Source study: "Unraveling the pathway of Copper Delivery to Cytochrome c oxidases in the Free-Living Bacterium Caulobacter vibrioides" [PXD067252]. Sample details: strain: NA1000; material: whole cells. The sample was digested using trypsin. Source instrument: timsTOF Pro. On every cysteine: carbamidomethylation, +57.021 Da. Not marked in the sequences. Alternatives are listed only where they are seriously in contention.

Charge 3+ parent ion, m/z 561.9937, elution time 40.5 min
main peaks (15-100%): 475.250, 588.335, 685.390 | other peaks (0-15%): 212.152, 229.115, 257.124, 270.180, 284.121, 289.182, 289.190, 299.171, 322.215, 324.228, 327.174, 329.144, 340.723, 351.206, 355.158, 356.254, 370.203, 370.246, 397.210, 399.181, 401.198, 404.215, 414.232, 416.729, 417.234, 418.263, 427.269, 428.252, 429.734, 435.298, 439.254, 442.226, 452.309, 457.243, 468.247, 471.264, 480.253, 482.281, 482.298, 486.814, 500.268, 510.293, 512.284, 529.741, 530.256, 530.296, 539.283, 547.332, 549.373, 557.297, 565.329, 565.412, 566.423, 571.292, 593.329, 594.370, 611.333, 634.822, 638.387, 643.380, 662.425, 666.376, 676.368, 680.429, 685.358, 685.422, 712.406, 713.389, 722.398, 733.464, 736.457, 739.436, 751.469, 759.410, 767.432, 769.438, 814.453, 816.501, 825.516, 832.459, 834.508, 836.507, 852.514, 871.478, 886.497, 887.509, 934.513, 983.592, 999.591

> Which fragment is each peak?
- y(3) +AAK, 289.19
- y(4) +D, 404.22
- y(5) +A, 475.25
- y(6) +L, 588.34
- y(7) +P, 685.39
- y(8) +F, 832.46
- y(8)^2, 416.73
- b(5), 565.41
- b(6) +D, 680.43
- b(6)^2, 340.72
- b(7) +A, 751.47
- b(8) +T, 852.51
- b(9) +F, 999.59
- b(15)^2, 769.44
- y(5)-H2O, 457.24
- y(8)-H2O, 814.45
- y(14)-NH3^2, 713.39
- b(3)-NH3, 322.22
- b(4)-NH3, 435.30
- b(6)-H2O, 662.43
- b(7)-H2O, 733.46
- b(8)-H2O, 834.51
- internal PII, 324.23
- internal ADAA, 329.14
- internal PLAD, 397.21
- internal PIID, 439.25
- internal PLADA, 468.25
- internal PIIDA, 510.29
- internal PLADAA, 539.28
- y(8)^2 isotope, 417.23

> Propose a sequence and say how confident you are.
#1 LKPIIDATFPLADAAK (near certain)

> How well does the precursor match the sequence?
Expected m/z 561.9942; deviation -0.9 ppm.

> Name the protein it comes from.
NAD(P)H quinone oxidoreductase, PIG3 family (CCNA_03402, A0A0H3CBI0), residues 291 to 306.

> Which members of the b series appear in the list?
b5, b6, b7, b8, b9 and b15.